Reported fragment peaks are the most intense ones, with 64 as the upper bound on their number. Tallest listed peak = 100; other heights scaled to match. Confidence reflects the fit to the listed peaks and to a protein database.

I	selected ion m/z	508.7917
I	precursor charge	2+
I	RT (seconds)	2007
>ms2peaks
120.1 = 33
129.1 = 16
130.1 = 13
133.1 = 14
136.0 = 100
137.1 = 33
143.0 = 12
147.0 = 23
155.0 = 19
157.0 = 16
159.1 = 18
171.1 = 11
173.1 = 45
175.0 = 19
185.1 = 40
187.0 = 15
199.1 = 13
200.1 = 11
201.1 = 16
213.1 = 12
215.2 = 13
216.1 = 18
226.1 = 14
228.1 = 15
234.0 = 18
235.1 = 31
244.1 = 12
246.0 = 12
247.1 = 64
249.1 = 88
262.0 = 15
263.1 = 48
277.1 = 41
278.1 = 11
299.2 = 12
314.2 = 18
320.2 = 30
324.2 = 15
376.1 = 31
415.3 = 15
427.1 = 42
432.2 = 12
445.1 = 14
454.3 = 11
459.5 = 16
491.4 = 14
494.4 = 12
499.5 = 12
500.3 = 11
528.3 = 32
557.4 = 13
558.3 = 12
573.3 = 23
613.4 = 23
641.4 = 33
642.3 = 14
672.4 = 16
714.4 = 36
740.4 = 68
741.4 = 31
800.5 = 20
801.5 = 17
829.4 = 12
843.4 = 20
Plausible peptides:
  YIVLTGNAR[Label:13C(6)15N(4)] (99%)
Elemental formula: C39[13C]6H75N9[15N]4O13 | Calculated monoisotopic mass: 1015.5690 Da | Protein match: Pentafunctional AROM polypeptide (ARO1, P08566) | Residues: 521-529 | Residues the ladder does not order: Y1-I2, G6-A8
What each peak is:
185.1  y1
427.1  y4
528.3  y5
641.4  y6
740.4  y7
277.1  b2
376.1  b3
249.1  a2
642.3  y6 13C
741.4  y7 13C

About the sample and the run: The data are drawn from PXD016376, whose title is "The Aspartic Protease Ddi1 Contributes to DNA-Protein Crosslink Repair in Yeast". organism=Saccharomyces cerevisiae. Recorded for this sample: material: chromatin fraction. Protein cleavage by trypsin. Recorded with HCD fragmentation (instrument: Orbitrap Fusion). The fragment scans are low resolution (about ±0.5 m/z).